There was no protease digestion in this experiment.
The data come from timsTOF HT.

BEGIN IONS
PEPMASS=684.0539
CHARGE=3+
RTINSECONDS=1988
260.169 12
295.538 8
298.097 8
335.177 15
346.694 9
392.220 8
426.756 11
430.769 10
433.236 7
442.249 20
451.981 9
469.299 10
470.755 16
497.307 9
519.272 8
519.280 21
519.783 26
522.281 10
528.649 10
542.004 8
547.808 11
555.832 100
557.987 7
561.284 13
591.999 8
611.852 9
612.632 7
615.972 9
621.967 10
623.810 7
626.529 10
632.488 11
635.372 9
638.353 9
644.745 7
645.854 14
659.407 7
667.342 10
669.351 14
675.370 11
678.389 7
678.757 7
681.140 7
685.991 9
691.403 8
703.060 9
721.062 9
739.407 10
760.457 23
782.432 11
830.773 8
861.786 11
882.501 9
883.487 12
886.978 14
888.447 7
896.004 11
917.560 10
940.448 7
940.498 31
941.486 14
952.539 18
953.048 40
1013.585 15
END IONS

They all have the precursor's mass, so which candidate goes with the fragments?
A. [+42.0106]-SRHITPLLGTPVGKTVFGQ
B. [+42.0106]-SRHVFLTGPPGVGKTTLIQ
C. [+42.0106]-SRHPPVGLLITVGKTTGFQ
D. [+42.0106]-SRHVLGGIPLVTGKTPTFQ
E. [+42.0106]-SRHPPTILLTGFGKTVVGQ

Answer: B

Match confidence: almost certain
Peak assignments:
335.177 b5^2+
433.236 b7-H2O^2+
442.249 b7^2+
470.755 b8^2+
519.280 b9^2+
519.783 b9^2+ M+1
522.281 b4
555.832 y11^2+
645.854 b12^2+
669.351 b5
678.389 p-NH3^3+
691.403 y14^2+
760.457 y7
782.432 b6
883.487 b7
886.978 b17-H2O^2+
896.004 b17^2+
940.498 b8
952.539 b18^2+
953.048 b18^2+ M+1
1013.585 y10